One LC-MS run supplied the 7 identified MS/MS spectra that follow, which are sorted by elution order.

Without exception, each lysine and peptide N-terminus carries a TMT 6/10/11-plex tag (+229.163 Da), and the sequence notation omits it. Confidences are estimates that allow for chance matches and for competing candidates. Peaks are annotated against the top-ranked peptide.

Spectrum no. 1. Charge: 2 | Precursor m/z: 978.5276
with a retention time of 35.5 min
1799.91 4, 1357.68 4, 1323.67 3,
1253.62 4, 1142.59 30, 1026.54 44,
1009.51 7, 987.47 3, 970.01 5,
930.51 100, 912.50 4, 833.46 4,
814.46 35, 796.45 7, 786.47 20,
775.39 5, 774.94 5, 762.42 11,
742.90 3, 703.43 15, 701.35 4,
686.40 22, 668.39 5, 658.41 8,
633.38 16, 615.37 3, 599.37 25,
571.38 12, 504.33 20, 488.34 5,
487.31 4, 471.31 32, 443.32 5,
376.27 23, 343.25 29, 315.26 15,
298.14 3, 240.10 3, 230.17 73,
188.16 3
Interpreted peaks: 230.17 is intact tag, 298.14 is int. PAE, 315.26 is a1, 343.25 is b1, 376.27 is y1, 443.32 is a2, 471.31 is b2, 487.31 is y2-NH3, 504.33 is y2, 571.38 is a3, 599.37 is b3, 615.37 is y3-H2O, 633.38 is y3, 658.41 is a4, 668.39 is b4-H2O, 686.40 is b4, 762.42 is y4, 786.47 is a5, 796.45 is b5-H2O, 814.46 is b5, 833.46 is y5, 912.50 is y6-H2O, 930.51 is y6, 970.01 is precursor-NH3++, 1009.51 is b7-NH3, 1026.54 is b7, 1142.59 is y8, 1253.62 is y9-NH3, 1323.67 is b10, 1357.68 is y10
Top hit: LQQSQPDPAEEQK
Match confidence: very high, 99%

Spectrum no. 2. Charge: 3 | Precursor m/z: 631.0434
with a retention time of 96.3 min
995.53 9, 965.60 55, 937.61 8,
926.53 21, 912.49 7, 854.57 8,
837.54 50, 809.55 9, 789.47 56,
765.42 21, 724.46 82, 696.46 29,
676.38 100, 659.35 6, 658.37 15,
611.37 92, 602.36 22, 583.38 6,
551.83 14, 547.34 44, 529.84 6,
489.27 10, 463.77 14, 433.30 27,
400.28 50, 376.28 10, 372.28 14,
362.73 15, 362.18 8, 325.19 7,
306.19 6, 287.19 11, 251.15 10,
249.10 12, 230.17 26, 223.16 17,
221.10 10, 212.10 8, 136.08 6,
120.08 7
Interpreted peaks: 212.10 is int. PN, 223.16 is int. HI-CO, 230.17 is intact tag, 251.15 is int. HI, 287.19 is b1, 325.19 is int. LPN, 372.28 is a2, 376.28 is y1, 400.28 is b2, 433.30 is y2, 463.77 is y6++, 547.34 is y3, 551.83 is b8++, 583.38 is a4, 611.37 is b4, 658.37 is y4-H2O, 659.35 is y4-NH3, 676.38 is y4, 696.46 is a5, 724.46 is b5, 789.47 is y5, 809.55 is a6, 837.54 is b6, 926.53 is y6, 937.61 is a7, 965.60 is b7
Top hit: GLPNLLQHIENGK
Match confidence: very high, 99%

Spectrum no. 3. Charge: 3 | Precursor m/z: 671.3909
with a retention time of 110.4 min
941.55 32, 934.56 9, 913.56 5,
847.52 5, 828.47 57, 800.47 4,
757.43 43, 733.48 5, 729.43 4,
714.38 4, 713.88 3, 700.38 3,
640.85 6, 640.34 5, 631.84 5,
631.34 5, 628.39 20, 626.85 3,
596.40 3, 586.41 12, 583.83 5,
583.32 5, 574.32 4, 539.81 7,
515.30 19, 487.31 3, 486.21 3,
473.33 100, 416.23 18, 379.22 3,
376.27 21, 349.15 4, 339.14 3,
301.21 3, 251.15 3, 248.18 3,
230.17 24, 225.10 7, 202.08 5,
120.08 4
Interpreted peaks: 120.08 is immonium F, 202.08 is int. SN, 225.10 is int. HS, 230.17 is intact tag, 251.15 is int. LH, 301.21 is b1, 339.14 is int. HSN, 349.15 is int. SNF, 376.27 is y1, 416.23 is b2, 473.33 is y2, 486.21 is int. HSNF, 487.31 is a3, 515.30 is b3, 539.81 is b8++, 574.32 is b9-H2O++, 583.32 is b9++, 583.83 is b9++ 13C, 586.41 is y3, 628.39 is b4, 631.34 is b10-H2O++, 631.84 is b10-H2O++ 13C, 640.34 is b10++, 640.85 is b10++ 13C, 713.88 is b11++, 714.38 is b11++ 13C, 729.43 is a5, 733.48 is y4, 757.43 is b5, 800.47 is a6, 828.47 is b6, 847.52 is y5, 913.56 is a7, 934.56 is y6, 941.55 is b7
Top hit: ADVLEALHSNFLPK
Match confidence: very high, 99%

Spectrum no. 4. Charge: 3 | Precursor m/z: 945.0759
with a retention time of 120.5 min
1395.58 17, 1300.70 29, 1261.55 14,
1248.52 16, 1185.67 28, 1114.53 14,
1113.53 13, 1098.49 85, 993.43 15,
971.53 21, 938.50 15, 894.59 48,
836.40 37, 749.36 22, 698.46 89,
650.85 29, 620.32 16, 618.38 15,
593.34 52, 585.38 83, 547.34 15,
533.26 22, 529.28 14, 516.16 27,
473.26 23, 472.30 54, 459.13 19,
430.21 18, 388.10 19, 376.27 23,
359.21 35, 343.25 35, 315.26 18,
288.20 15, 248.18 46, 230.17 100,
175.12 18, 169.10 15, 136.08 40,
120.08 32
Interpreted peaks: 120.08 is immonium F, 136.08 is immonium Y, 175.12 is y1, 230.17 is intact tag, 288.20 is y2, 473.26 is b2, 620.32 is b3, 749.36 is y6, 836.40 is b5, 993.43 is y8, 1098.49 is b7, 1248.52 is y11-CH4SO, 1261.55 is b8, 1395.58 is y12-CH4SO
Top hit: QDFSEFDYIFGM(ox)DEDNMSELR
Match confidence: high, 90%

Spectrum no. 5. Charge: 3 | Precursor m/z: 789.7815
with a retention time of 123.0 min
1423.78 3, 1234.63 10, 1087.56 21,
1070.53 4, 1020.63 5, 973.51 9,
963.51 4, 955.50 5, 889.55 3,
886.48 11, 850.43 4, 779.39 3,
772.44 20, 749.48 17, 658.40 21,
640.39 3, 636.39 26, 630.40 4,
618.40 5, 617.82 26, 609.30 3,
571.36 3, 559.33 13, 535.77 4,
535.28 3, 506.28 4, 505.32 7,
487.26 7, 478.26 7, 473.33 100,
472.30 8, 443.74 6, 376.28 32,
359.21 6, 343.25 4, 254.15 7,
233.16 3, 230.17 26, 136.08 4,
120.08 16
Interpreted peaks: 120.08 is immonium F, 136.08 is immonium Y, 230.17 is intact tag, 343.25 is b1, 376.28 is y1, 472.30 is b2, 473.33 is y2, 559.33 is b3, 630.40 is a4, 636.39 is y3, 640.39 is b4-H2O, 658.40 is b4, 749.48 is y4, 772.44 is b5, 886.48 is b6, 955.50 is b7-H2O, 973.51 is b7, 1020.63 is y7, 1070.53 is b8-NH3, 1087.56 is b8, 1234.63 is b9
Top hit: LESVNNSNFIGTILYPK
Match confidence: very high, 99%

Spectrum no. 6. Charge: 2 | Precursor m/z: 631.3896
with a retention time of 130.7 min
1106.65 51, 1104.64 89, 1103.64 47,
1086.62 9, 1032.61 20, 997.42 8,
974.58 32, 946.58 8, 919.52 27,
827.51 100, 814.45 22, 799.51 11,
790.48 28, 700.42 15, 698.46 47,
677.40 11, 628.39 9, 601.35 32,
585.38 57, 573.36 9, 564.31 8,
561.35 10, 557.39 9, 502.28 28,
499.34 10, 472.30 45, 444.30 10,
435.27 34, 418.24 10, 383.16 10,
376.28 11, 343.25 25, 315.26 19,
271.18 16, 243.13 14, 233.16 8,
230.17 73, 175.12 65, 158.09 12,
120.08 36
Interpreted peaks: 120.08 is immonium F, 158.09 is y1-NH3, 175.12 is y1, 230.17 is intact tag, 243.13 is int. EL, 271.18 is y2-NH3, 315.26 is a1, 343.25 is b1, 418.24 is y3-NH3, 435.27 is y3, 444.30 is a2, 472.30 is b2, 557.39 is a3, 564.31 is y4, 585.38 is b3, 677.40 is y5, 698.46 is b4, 790.48 is y6, 799.51 is a5, 827.51 is b5, 919.52 is y7, 946.58 is a6, 974.58 is b6
Top hit: LELIEFLR
Match confidence: very high, 99%

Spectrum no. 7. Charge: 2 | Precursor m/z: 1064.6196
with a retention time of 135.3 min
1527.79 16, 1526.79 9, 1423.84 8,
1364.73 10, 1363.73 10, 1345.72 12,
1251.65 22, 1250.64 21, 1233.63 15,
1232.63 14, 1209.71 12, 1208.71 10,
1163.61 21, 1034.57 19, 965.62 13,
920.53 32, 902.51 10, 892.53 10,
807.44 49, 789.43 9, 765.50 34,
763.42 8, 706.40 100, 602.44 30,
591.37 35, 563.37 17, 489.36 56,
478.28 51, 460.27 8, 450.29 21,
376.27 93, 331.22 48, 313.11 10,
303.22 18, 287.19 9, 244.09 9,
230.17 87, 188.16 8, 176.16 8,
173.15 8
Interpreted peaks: 230.17 is intact tag, 244.09 is int. NE, 303.22 is a1, 331.22 is b1, 376.27 is y1, 450.29 is a2, 460.27 is b2-H2O, 478.28 is b2, 489.36 is y2, 563.37 is a3, 591.37 is b3, 602.44 is y3, 706.40 is b4, 765.50 is y4, 789.43 is b5-H2O, 807.44 is b5, 892.53 is a6, 902.51 is b6-H2O, 920.53 is b6, 965.62 is y6, 1034.57 is b7, 1163.61 is b8, 1208.71 is y8, 1209.71 is y8 13C, 1232.63 is b9-H2O, 1233.63 is b9-H2O 13C, 1250.64 is b9, 1251.65 is b9 13C, 1345.72 is b10-H2O, 1363.73 is b10, 1364.73 is b10 13C, 1526.79 is b11, 1527.79 is b11 13C
Top hit: TFIDTINESIYIIK
Match confidence: very high, 99%

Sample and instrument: The origin of the sample is Drosophila melanogaster. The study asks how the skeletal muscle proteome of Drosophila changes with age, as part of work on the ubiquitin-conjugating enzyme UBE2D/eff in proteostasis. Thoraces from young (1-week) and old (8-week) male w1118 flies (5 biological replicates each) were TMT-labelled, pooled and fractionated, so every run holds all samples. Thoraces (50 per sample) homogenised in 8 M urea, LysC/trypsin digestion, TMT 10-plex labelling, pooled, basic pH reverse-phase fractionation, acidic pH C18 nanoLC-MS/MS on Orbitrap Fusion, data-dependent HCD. Conditions of this sample: run type: fraction series; strain: w1118; material: thorax (skeletal muscle), male; mixed conditions: age 1 week and 8 weeks; fraction: 8. Protein cleavage by trypsin. How were the spectra acquired? On Orbitrap Fusion, using HCD.